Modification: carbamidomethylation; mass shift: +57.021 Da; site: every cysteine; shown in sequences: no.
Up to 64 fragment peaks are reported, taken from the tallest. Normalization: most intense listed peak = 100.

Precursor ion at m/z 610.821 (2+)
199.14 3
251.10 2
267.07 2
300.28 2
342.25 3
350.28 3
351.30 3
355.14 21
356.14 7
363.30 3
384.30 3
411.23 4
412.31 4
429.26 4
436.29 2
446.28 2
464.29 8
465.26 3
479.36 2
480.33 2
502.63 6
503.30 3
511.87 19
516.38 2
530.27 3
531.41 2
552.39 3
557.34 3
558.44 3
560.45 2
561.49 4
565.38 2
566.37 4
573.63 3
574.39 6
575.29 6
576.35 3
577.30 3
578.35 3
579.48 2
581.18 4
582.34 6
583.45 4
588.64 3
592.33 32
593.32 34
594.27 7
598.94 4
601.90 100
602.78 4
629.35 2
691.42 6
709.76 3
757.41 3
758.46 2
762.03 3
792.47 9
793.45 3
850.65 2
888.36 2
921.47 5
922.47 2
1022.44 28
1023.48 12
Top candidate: VVTETVQTSEK
Estimated probability: 99%
Lower-ranked matches: -
Modified residues: none
Formula: C51H89N13O21
Calculated mass: 1219.6296 Da
Identified fragments: 363.30 is y3; 464.29 is y4; 592.33 is y5; 691.42 is y6; 792.47 is y7; 921.47 is y8; 1022.44 is y9; 511.87 is y9(2+); 199.14 is b2; 300.28 is b3; 429.26 is b4; 530.27 is b5; 629.35 is b6; 757.41 is b7; 446.28 is y4-H2O; 574.39 is y5-H2O; 411.23 is b4-H2O; 601.90 is parent-H2O(2+); 465.26 is y4+i; 793.45 is y7+i; 922.47 is y8+i; 1023.48 is y9+i

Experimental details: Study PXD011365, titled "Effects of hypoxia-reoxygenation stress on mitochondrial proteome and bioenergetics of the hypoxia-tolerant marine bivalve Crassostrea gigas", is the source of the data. The sample was obtained from Magallana gigas. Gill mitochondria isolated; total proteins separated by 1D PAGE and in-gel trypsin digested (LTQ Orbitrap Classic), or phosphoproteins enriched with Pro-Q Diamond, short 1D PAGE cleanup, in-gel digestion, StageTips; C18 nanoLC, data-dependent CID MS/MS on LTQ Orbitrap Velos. The sample: material: gill mitochondria; extract: phosphoprotein-enriched mitochondrial proteins. Proteins were digested with trypsin. Fragments were measured at unit resolution, so match them within 0.5 m/z.